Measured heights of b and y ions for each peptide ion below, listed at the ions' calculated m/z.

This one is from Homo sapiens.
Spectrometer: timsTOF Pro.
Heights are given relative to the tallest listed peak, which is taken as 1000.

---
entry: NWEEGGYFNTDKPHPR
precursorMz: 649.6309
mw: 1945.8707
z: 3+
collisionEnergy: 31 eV
x: [482.752,506.283,556.286,634.378,666.328,694.839,749.405,759.360,823.882,850.453,916.921,964.496,1111.564]
int: [895,395,542,469,647,537,58,700,1000,437,584,421,469]
annotation: ["y8(2+)","y4","y9(2+)","y5","y11(2+)","y12(2+)","y6","y13(2+)","y14(2+)","y7","y15(2+)","y8","y9"]

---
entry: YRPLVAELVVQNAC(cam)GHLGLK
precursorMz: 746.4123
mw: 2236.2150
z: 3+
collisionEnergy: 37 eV
x: [260.197,317.218,415.232,417.224,430.302,471.774,485.250,521.308,549.280,567.361,598.814,624.383,629.377,648.348,700.414,784.413,829.457,855.451,904.467,942.541,969.493,989.520,1041.609,1046.062,1097.552,1140.678,1196.620,1295.689,1382.779]
int: [889,847,535,458,312,431,618,1000,542,326,903,528,389,660,674,486,403,757,569,521,694,458,493,701,319,347,507,444,333]
annotation: ["y2","y3","b7(2+)","b3","y4","b8(2+)","y9(2+)","b9(2+)","y10(2+)","y5","y11(2+)","y6","b5","y12(2+)","b6","y7","b7","y8","b16(2+)","b8","y9","b18(2+)","b9","b19(2+)","y10","b10","y11","y12","b12"]

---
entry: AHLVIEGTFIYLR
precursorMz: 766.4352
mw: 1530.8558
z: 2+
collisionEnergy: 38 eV
x: [209.103,322.187,421.256,451.266,534.340,564.350,663.382,711.419,812.466,821.452,869.488,968.520,998.531,1081.604,1111.615,1210.683,1323.767]
int: [521,897,533,552,503,612,521,67,455,121,1000,146,727,158,758,854,303]
annotation: ["b2","b3","b4","y3","b5","y4","b6","y5","y6","b8","y7","b9","y8","b10","y9","y10","y11"]